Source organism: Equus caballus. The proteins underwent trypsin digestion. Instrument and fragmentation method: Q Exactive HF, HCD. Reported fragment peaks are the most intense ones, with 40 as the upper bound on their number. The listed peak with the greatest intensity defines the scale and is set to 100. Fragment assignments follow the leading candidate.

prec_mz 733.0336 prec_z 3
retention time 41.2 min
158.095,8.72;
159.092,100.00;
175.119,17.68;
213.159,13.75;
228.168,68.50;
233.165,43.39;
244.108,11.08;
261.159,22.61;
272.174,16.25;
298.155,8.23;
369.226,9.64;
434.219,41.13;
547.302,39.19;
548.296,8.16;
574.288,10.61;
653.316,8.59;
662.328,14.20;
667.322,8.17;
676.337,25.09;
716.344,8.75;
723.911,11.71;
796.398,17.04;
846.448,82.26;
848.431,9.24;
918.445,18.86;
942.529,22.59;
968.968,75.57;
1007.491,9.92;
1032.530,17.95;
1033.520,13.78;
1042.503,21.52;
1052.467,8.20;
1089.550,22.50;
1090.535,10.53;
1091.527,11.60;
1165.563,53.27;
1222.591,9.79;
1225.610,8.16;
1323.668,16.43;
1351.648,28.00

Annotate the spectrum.
159.092: Imm-W | 846.448: y8 | 968.968: y17++ | 1165.563: b10 | 233.165: a2 | 434.219: y4 | 547.302: y5 | 1351.648: b11 | 676.337: y6 | 261.159: b2 | 1089.550: y10 | 1042.503: y18++ | 918.445: y16++ | 1032.530: y9 | 175.119: y1 | 796.398: b6 | 244.108: GW internal | 1090.535: b9-H2O | 1007.491: b8 | 716.344: y7-NH3 | 158.095: y1-NH3 | 667.322: b11-H2O++

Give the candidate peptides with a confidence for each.
IFTYRDPNTGWIGELGAMR
Conf.: 0.99
Runners-up: none in contention